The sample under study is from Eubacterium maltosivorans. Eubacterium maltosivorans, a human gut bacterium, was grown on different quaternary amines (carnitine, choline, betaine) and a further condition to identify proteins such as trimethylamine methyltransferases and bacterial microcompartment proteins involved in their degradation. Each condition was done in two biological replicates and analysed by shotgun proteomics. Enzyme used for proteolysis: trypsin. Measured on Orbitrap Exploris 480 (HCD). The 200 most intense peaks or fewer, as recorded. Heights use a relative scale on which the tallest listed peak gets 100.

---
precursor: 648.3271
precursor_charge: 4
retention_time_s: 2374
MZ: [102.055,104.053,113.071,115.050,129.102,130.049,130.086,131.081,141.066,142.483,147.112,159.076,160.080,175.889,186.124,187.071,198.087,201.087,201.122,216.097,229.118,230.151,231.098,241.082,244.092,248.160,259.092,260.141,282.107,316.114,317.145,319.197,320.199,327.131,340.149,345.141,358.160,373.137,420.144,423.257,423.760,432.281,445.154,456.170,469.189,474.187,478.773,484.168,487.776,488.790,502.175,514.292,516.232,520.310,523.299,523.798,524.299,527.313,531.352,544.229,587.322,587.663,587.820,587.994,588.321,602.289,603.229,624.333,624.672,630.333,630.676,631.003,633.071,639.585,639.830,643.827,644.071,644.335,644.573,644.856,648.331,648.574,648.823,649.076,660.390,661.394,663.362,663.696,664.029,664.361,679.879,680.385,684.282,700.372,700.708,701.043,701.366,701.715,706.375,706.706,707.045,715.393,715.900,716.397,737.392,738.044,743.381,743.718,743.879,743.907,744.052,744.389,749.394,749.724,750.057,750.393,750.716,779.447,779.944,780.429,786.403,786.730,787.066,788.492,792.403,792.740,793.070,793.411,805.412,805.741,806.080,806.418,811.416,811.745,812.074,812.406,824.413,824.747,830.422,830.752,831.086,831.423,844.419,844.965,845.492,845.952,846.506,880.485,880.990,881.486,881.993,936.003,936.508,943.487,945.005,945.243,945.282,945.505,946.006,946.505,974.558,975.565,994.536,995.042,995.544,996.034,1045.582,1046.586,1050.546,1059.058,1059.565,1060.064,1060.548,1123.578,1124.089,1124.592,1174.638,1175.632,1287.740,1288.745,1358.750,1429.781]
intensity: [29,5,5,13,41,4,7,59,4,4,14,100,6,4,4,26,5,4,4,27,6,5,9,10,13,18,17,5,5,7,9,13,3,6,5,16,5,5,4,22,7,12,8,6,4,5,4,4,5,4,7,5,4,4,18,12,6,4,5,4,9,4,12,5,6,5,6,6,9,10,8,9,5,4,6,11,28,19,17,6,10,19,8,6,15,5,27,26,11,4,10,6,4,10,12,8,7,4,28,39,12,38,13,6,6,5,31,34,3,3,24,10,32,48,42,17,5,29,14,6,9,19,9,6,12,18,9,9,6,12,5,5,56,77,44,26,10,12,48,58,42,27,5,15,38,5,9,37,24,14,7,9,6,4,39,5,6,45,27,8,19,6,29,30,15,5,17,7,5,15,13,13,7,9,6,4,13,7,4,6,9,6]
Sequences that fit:
#1 TGGEEEVEAMKAALEAEGKEVLATK [99%]
Modified residues: none; Molecular formula: C109H184N28O42S; Calculated mass: 2589.2844 Da; Precursor mass error: -2.0 ppm; Explained intensity: 79%; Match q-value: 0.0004; Order not shown by the fragments: A13-L14
What each peak is:
102.06	E immonium
104.05	M immonium
115.05	int. GG
129.10	y1-H2O
130.09	y1-NH3
131.08	a2
141.07	b2-H2O
147.11	y1
159.08	b2
160.08	b2 13C
186.12	int. GK
187.07	int. GE
198.09	b3-H2O
201.09	int. EA
201.12	int. EV-CO
216.10	b3
229.12	int. EV
230.15	y2-H2O
231.10	int. EE-CO
241.08	int. EE-H2O
244.09	int. GGE
248.16	y2
259.09	int. EE
260.14	int. MK
316.11	int. GEE
317.15	a4
319.20	y3
320.20	y3 13C
327.13	b4-H2O
340.15	int. EEV-H2O
345.14	b4
358.16	int. EEV
373.14	int. GGEE
423.26	y8^2
423.76	y8^2 13C
432.28	y4
445.15	int. GEEE
456.17	b5-H2O
474.19	b5
478.77	y9-H2O^2
487.78	y9^2
514.29	y10-H2O^2
523.30	y10^2
523.80	y10^2 13C
524.30	y10^2 13C2
531.35	y5
587.32	y17^3
587.82	y11^2
588.32	y11^2 13C
603.23	b6
630.33	y18^3
643.83	prec-H2O^4
644.07	prec-NH3^4
648.33	prec^4
660.39	y6
661.39	y6 13C
663.36	y19^3
663.70	y19^3 13C
664.03	y19^3 13C2
664.36	y19^3 13C3
679.88	y13^2
680.39	y13^2 13C
684.28	b7-H2O
706.38	y20^3
706.71	y20^3 13C
707.05	y20^3 13C2
715.39	y14^2
715.90	y14^2 13C
716.40	y14^2 13C2
749.39	y21^3
749.72	y21^3 13C
750.06	y21^3 13C2
750.39	y21^3 13C3
779.45	y15^2
779.94	y15^2 13C
788.49	y7
792.40	y22^3
792.74	y22^3 13C
793.07	y22^3 13C2
793.41	y22^3 13C3
811.42	y23^3
811.75	y23^3 13C
812.07	y23^3 13C2
812.41	y23^3 13C3
830.42	y24^3
830.75	y24^3 13C
831.09	y24^3 13C2
831.42	y24^3 13C3
844.97	y16^2
880.49	y17^2
880.99	y17^2 13C
881.49	y17^2 13C2
881.99	y17^2 13C3
936.00	y18-H2O^2
936.51	y18-H2O^2 13C
945.01	y18^2
945.51	y18^2 13C
946.01	y18^2 13C2
946.51	y18^2 13C3
974.56	y9
975.57	y9 13C
994.54	y19^2
995.04	y19^2 13C
995.54	y19^2 13C2
1045.58	y10
1046.59	y10 13C
1050.55	y20-NH3^2
1059.06	y20^2
1059.57	y20^2 13C
1060.06	y20^2 13C2
1123.58	y21^2
1124.09	y21^2 13C
1124.59	y21^2 13C2
1174.64	y11
1175.63	y11 13C
1358.75	y13
1429.78	y14